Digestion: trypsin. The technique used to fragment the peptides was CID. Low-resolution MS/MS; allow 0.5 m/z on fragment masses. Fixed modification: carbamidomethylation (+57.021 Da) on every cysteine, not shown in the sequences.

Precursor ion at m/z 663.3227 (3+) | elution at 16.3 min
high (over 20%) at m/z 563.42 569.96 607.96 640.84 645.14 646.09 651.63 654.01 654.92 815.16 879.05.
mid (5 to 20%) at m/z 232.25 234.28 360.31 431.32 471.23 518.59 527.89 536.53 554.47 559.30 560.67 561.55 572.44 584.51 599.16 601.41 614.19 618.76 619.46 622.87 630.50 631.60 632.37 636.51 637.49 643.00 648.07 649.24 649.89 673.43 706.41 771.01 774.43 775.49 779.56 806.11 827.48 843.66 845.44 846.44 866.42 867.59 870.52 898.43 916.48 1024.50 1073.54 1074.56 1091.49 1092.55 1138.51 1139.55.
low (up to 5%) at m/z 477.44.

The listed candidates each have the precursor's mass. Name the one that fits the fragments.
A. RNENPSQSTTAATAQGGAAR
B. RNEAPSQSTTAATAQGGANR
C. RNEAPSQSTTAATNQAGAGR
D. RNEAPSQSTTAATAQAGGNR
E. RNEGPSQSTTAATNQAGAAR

C.

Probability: 0.99
Annotated peaks:
y2 232.25
y4 360.31
y5 431.32
y6 559.30
y7 673.43
y8 774.43
y9 845.44
b4 471.23
b11++ 572.44
b12++ 607.96
b15++ 779.56
b16++ 815.16
b17++ 843.66
b18++ 879.05
y9-H2O 827.48
b10-H2O++ 527.89
b11-H2O++ 563.42
b13-H2O++ 649.24
b16-H2O++ 806.11
y8 iso1 775.49
y9 iso1 846.44